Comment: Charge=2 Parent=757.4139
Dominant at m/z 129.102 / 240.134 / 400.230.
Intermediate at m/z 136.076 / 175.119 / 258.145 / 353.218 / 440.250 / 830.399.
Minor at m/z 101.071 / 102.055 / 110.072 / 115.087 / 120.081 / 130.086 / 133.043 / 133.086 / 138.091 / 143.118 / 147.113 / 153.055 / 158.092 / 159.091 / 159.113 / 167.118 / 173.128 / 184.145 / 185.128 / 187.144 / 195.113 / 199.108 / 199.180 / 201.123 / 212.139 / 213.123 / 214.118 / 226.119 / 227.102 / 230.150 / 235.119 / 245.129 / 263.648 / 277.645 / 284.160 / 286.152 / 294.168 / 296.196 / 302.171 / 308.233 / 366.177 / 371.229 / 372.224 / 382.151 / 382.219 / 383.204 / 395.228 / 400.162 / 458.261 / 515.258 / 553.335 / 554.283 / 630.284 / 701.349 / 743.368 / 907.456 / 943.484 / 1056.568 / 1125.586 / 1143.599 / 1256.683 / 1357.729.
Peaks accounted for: 101.071 (imm(Q)); 129.102 (a1); 158.092 (y1-NH3); 173.128 (int IS-CO); 175.119 (y1); 201.123 (int IS); 226.119 (int PQ); 230.150 (a2); 240.134 (b2-H2O); 258.145 (b2); 284.160 (int TIS-H2O); 286.152 (y2-NH3); 302.171 (int TIS); 353.218 (b3-H2O); 371.229 (b3); 382.219 (y3-H2O); 383.204 (y3-NH3); 400.230 (y3); 440.250 (b4-H2O); 458.261 (b4); 515.258 (y4); 553.335 (b5-H2O); 630.284 (y5); 743.368 (y6); 830.399 (y7); 943.484 (y8); 1056.568 (y9); 1125.586 (y10-H2O); 1143.599 (y10); 1256.683 (y11); 1357.729 (y12)
Potential peptides:
1. [Carbamidomethyl]-VTISLLSLDDPQR (prob. 90%)
Molecular formula: C65H112N18O23
Monoisotopic mass: 1512.8148 Da
Mass error: -1.0 ppm
Matched intensity: 75%
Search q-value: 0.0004
From protein: Inter alpha-trypsin inhibitor, heavy chain 4 (Itih4, F7EYF5)
Protein positions: 852-864
Residues the ladder does not order: P11-Q12

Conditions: The analysed material came from Rattus norvegicus. Sample conditions: method: nanoLC-MS/MS, data-dependent acquisition, label-free. For digestion, trypsin was used.